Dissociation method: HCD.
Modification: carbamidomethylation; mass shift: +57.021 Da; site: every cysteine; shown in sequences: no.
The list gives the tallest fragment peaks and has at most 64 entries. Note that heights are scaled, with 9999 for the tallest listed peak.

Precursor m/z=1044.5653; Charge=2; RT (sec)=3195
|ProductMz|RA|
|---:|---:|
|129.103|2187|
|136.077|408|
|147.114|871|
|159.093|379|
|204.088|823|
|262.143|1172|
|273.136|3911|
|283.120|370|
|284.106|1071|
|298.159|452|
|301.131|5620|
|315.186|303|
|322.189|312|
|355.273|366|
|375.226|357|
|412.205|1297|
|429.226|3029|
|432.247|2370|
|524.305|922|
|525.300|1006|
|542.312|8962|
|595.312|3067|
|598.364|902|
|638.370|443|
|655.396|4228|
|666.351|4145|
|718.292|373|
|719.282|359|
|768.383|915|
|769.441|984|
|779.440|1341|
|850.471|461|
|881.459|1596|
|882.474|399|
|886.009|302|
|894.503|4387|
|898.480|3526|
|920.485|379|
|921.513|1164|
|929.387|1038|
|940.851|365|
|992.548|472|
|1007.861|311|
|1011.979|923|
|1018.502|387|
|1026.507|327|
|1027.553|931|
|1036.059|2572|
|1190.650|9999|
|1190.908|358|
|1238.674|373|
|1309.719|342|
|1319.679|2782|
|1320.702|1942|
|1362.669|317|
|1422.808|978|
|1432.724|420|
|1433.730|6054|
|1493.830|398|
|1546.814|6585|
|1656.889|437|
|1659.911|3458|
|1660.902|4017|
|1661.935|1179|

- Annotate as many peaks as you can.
  - y1+, 147.114
- y2+, 262.143
- y3+, 375.226
- y4+, 432.247
- y5+, 595.312
- y6+, 666.351
- y7+, 779.440
- y8+, 850.471
- y9+, 921.513
- y10+, 992.548
- y12+, 1190.650
- y13+, 1319.679
- y14+, 1433.730
- y15+, 1546.814
- y16+, 1659.911
- b3+, 429.226
- b4+, 542.312
- b5+, 655.396
- b6+, 769.441
- b7+, 898.480
- b11+, 1238.674
- b12+, 1309.719
- b13+, 1422.808
- b14+, 1493.830
- b15+, 1656.889
- y1-H2O+, 129.103
- b3-NH3+, 412.205
- b4-H2O+, 524.305
- b5-NH3+, 638.370
- b7-NH3+, 881.459
- precursor-NH3++, 1036.059
- immonium Y, 136.077
- y16+ 13C, 1660.902

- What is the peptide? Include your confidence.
  1. [Acetyl]-VMRIINEPTAAAIAYGLDK | 0.99

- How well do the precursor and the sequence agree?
  Against the calculated m/z of 1044.5615, the error is +3.6 ppm.

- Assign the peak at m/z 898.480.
  What appears at m/z 898.480 is b7+, namely the first 7 residues (VMRIINE), charge 1+.